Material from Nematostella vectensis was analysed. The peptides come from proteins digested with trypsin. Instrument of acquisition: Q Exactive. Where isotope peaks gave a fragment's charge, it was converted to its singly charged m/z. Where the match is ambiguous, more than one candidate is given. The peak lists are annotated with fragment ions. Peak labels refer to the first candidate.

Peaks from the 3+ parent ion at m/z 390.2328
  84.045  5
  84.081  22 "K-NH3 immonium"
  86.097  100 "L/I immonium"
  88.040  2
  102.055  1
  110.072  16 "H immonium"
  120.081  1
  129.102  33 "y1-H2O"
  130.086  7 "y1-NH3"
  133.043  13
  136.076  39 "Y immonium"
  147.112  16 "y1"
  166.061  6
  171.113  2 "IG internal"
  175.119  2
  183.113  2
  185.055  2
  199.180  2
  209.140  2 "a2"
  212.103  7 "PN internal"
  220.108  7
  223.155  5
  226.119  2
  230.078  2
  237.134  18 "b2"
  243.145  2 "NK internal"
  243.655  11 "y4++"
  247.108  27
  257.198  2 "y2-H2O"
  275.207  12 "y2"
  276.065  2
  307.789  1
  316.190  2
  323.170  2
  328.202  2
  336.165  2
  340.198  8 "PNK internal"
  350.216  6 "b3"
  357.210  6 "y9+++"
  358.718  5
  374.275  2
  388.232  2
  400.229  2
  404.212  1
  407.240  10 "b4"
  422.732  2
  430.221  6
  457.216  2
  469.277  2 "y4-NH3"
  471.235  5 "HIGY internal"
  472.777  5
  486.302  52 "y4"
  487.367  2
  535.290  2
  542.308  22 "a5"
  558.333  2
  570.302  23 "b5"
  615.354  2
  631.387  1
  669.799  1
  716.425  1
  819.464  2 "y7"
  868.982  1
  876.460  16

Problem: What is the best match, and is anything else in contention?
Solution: VHIGYLPNKK (near certain)